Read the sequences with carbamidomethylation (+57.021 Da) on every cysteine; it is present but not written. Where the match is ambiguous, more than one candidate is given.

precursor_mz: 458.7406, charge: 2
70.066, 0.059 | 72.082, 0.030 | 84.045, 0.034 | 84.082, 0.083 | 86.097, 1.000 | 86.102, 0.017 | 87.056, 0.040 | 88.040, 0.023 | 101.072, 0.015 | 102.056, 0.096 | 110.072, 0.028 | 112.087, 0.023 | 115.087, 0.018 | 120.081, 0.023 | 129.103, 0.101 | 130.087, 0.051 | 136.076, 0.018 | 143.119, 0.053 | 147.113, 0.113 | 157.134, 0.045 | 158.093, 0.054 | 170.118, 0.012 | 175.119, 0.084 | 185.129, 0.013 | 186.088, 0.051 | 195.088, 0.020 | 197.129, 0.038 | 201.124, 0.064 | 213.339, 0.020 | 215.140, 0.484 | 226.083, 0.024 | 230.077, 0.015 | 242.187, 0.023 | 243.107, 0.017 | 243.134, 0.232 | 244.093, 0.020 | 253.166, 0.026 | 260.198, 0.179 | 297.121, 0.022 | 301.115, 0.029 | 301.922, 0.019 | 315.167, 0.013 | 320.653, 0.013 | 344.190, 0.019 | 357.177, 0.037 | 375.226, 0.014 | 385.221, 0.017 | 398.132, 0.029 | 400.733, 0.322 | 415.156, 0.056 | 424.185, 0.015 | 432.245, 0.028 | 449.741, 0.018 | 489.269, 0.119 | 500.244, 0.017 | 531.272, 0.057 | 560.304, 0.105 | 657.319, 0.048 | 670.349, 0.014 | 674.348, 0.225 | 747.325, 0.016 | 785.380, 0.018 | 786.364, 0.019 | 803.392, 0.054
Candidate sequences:
1) LENAGGDLK, 0.99
Chemical formula: C38H65N11O15
Explained intensity: 73%
Backbone bonds with an ion: 8 of 8
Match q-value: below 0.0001
Protein match: GMP synthase [glutamine-hydrolyzing] (GMPS, P49915)
Protein positions: 10-18
Species: Homo sapiens
Observed mass: 915.467 Da
Residues whose order the peaks leave open: none
Marked peaks: imm(E-H2O) (84.045), imm(K-NH3) (84.082), imm(L/I) (86.097), imm(N) (87.056), imm(D) (88.040), imm(E) (102.056), y1-H2O (129.103), y1-NH3 (130.087), y1 (147.113), NA-CO internal (158.093), NA internal (186.088), a2 (215.140), EN-H2O internal (226.083), GGD internal (230.077), y2-H2O (242.187), NAG internal (243.107), b2 (243.134), EN internal (244.093), y2 (260.198), AGGD internal (301.115), b3 (357.177), y3 (375.226), y4 (432.245), p-H2O++ (449.741), y5 (489.269), y6 (560.304), y7-NH3 (657.319), y7 (674.348), y8-H2O (785.380), y8-NH3 (786.364), y8 (803.392)

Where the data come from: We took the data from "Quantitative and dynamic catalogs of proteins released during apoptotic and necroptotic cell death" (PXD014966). Species sampled: Homo sapiens. Protease used: trypsin. The fragments were produced by HCD.